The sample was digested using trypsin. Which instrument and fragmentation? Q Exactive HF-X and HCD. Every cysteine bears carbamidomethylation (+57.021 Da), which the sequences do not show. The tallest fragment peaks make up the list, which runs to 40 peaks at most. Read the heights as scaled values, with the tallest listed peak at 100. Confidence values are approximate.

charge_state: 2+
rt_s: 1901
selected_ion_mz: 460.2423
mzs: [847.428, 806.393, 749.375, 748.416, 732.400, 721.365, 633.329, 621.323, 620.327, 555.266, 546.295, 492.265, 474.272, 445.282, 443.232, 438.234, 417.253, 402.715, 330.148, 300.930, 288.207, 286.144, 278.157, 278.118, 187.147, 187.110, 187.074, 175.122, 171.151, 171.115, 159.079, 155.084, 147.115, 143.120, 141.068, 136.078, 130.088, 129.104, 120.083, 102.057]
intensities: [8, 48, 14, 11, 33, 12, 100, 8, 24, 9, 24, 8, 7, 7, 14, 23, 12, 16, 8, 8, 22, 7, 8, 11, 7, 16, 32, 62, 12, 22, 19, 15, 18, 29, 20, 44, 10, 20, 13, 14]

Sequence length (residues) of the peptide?
Residues: 9.

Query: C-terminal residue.
R (arginine).

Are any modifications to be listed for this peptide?
No, there is none to report.

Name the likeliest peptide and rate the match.
  IGEGASMVR (very strong)

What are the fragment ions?
102.057	imm(E)
143.120	a2
171.115	b2
175.122	y1
492.265	y4
620.327	y6
749.375	y7
806.393	y8

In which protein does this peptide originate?
Pyridoxal 5'-phosphate synthase subunit PdxS (pdxS, A0AAW9K287, Carnobacterium maltaromaticum), residues 141 to 149.

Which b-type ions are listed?
b2.